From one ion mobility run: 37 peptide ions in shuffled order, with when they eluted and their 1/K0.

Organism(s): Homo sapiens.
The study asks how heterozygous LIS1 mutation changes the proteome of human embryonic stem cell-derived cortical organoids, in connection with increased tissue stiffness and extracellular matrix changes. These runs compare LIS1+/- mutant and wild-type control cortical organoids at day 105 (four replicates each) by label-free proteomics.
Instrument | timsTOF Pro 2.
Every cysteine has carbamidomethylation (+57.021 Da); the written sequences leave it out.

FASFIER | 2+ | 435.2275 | 35.7 min | 0.746
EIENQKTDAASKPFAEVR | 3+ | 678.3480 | 23.7 min | 0.930
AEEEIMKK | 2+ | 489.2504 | 5.7 min | 0.798
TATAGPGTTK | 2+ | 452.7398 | 0.4 min | 0.742
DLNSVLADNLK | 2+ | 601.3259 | 55.9 min | 0.887
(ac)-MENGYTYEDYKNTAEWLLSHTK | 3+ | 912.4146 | 77.2 min | 1.065
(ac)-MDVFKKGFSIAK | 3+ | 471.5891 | 59.3 min | 0.732
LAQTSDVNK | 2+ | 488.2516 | 6.2 min | 0.779
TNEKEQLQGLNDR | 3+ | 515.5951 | 14.9 min | 0.788
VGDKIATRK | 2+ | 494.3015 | 0.7 min | 0.796
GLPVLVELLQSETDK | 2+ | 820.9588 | 85.6 min | 1.017
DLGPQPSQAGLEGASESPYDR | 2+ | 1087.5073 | 45.7 min | 1.147
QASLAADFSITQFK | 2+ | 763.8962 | 62.8 min | 0.988
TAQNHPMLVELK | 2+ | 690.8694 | 29.6 min | 0.962
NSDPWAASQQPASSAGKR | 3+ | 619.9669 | 18.6 min | 0.838
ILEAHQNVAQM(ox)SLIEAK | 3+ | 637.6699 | 36.8 min | 0.847
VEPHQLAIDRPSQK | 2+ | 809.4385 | 16.6 min | 1.025
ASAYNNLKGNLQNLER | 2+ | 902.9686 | 38.8 min | 1.042
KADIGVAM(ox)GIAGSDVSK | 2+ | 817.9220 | 30.0 min | 1.008
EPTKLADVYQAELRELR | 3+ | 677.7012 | 56.2 min | 0.915
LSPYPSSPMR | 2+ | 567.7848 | 30.5 min | 0.860
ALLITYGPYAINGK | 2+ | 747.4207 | 60.4 min | 1.008
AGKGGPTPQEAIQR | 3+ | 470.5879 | 11.6 min | 0.701
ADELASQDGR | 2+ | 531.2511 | 8.3 min | 0.831
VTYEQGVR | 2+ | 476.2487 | 11.2 min | 0.814
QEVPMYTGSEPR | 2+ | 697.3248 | 32.2 min | 0.909
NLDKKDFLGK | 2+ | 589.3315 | 17.3 min | 0.886
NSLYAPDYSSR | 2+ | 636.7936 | 28.1 min | 0.892
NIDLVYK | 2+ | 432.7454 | 33.8 min | 0.768
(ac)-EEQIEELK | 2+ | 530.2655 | 19.2 min | 0.844
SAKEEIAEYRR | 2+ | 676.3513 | 9.9 min | 0.942
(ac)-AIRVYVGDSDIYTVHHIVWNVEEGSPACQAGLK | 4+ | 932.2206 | 103.9 min | 1.068
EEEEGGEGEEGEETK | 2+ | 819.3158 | 7.2 min | 0.952
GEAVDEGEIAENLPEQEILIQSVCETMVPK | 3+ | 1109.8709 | 89.1 min | 1.043
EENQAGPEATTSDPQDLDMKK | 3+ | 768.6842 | 26.7 min | 0.909
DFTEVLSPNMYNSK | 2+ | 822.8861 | 59.7 min | 1.014
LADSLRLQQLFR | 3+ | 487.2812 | 58.2 min | 0.745